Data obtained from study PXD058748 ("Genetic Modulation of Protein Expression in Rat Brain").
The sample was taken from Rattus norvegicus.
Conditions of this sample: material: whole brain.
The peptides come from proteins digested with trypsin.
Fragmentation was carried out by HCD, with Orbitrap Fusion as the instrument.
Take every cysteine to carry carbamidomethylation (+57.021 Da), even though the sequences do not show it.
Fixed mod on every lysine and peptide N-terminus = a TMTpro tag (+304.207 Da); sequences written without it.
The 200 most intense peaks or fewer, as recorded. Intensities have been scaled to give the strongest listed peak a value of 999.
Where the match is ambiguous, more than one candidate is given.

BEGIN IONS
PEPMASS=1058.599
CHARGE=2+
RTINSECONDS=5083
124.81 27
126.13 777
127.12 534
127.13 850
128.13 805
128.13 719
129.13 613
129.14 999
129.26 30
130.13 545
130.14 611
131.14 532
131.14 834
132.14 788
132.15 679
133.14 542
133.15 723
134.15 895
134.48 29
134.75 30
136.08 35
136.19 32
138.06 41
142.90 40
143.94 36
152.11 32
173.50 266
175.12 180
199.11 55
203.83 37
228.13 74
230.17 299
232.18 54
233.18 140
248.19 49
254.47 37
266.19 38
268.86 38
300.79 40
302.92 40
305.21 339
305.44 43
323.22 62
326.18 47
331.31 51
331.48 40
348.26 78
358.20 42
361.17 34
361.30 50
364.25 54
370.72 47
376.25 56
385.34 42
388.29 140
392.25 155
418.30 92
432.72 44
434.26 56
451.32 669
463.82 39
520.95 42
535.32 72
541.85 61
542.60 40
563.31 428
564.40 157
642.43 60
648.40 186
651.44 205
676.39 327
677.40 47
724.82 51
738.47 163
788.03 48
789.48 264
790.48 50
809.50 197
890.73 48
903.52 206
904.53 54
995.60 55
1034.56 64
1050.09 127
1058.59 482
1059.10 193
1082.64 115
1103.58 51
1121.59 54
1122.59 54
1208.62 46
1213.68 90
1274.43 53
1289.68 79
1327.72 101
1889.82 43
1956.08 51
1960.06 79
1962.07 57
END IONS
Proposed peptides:
#1 SGNIINMSSVASSIK	99%
Formula: C78[13C]14H160N20[15N]4O29S
Calculated monoisotopic mass: 2115.1855 Da
Explained intensity: 80%
Protein match: Dehydrogenase/reductase SDR family member 6 (Bdh2, D4A1J4)
Taxon: Rattus norvegicus
Measured neutral mass: 2115.183 Da
Residues the ladder does not order: G2-N3
Peaks accounted for: 126.13 = reporter | 127.12 = reporter | 127.13 = reporter | 128.13 = reporter | 128.13 = reporter | 129.13 = reporter | 129.14 = reporter | 130.13 = reporter | 130.14 = reporter | 131.14 = reporter | 131.14 = reporter | 132.14 = reporter | 132.15 = reporter | 133.14 = reporter | 133.15 = reporter | 134.15 = reporter | 228.13 = int(NI) | 305.21 = cleaved tag | 364.25 = a1 | 392.25 = b1 | 451.32 = y1 | 535.32 = a3 | 563.31 = b3 | 564.40 = y2 | 648.40 = a4 | 651.44 = y3 | 676.39 = b4 | 677.40 = b4 isotope | 738.47 = y4 | 789.48 = b5 | 790.48 = b5 isotope | 809.50 = y5 | 903.52 = b6 | 904.53 = b6 isotope | 995.60 = y7 | 1034.56 = b7 | 1050.09 = p-NH3^2 | 1082.64 = y8 | 1103.58 = b8-H2O | 1121.59 = b8 | 1122.59 = b8 isotope | 1208.62 = b9 | 1213.68 = y9 | 1289.68 = b10-H2O | 1327.72 = y10